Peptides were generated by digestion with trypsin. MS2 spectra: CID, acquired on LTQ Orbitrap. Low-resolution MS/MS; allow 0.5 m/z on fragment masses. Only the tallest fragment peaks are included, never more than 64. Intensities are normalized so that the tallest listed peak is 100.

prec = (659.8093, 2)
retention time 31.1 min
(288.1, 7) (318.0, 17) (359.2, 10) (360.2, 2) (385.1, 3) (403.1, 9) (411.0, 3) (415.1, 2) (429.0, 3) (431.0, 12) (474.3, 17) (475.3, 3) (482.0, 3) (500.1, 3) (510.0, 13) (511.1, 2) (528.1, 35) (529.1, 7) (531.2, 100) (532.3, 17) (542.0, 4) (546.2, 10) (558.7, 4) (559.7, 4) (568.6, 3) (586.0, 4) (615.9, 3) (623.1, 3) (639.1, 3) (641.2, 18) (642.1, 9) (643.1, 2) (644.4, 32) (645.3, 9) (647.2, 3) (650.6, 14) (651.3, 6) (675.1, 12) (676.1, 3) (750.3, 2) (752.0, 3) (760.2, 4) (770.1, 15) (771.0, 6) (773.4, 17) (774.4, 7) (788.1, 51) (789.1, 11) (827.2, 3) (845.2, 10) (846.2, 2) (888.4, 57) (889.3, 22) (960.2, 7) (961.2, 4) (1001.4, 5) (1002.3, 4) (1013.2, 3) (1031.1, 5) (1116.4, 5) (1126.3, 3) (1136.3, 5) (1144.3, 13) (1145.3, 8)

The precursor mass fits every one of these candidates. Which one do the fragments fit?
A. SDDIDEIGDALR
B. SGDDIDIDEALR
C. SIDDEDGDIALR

SDDIDEIGDALR, labeled A. For the b and y ions, the match counts are 20 for A, 6 for B and 11 for C.

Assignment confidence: 0.99
Peak identities: 531.2 -> y5 | 888.4 -> y8 | 788.1 -> b7 | 528.1 -> b5-H2O | 644.4 -> y6 | 889.3 -> y8 M+1 | 532.3 -> y5 M+1 | 773.4 -> y7 | 318.0 -> b3 | 474.3 -> y4 | 770.1 -> b7-H2O | 650.6 -> prec-H2O^2 | 1144.3 -> b11 | 431.0 -> b4 | 675.1 -> b6 | 789.1 -> b7 M+1 | 845.2 -> b8 | 359.2 -> y3 | 546.2 -> b5 | 645.3 -> y6 M+1 | 403.1 -> a4 | 1145.3 -> b11 M+1 | 529.1 -> b5-H2O M+1 | 960.2 -> b9 | 288.1 -> y2 | 774.4 -> y7 M+1 | 771.0 -> b7-H2O M+1 | 1001.4 -> y9 | 961.2 -> b9 M+1 | 1002.3 -> y9 M+1 | 475.3 -> y4 M+1 | 647.2 -> a6 | 1126.3 -> b11-H2O | 676.1 -> b6 M+1 | 827.2 -> b8-H2O | 1013.2 -> b10-H2O | 360.2 -> y3 M+1 | 846.2 -> b8 M+1